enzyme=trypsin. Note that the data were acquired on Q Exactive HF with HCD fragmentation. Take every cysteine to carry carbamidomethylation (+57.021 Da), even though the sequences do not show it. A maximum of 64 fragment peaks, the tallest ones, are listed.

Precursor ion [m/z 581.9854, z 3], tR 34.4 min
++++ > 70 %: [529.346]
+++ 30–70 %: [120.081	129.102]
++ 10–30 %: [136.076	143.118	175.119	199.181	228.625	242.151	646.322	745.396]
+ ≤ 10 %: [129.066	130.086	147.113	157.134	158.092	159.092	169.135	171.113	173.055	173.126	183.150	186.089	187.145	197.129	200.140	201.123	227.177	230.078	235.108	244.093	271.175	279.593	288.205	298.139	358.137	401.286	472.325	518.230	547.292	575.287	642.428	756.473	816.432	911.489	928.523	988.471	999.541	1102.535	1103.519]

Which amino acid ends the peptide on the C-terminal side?
Arginine, symbol R.

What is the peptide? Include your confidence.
{"KMLDSAVAGDNIGALLR": "99%"}

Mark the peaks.
- 129.066: int AG
- 143.118: int AV-CO
- 158.092: y_1-NH3
- 171.113: int AV
- 173.055: int GD
- 175.119: y_1
- 199.181: int LL-CO
- 227.177: int LL
- 230.078: int DN
- 242.151: int AVA
- 244.093: int AGD
- 271.175: y_2-NH3
- 288.205: y_2
- 358.137: int AGDN
- 401.286: y_3
- 472.325: y_4
- 529.346: y_5
- 547.292: a_5
- 575.287: b_5
- 642.428: y_6
- 646.322: b_6
- 745.396: b_7
- 756.473: y_7
- 816.432: b_8
- 911.489: y_9-NH3
- 928.523: y_9
- 988.471: b_10
- 999.541: y_10
- 1102.535: b_11

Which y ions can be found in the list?
y1, y2, y3, y4, y5, y6, y7, y9 and y10.

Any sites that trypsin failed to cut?
Cleavage was missed after K1, for a total of 1.

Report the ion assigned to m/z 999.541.
m/z: 999.541 | Ion: y_10 | Description: the last 10 residues (AGDNIGALLR), charge 1+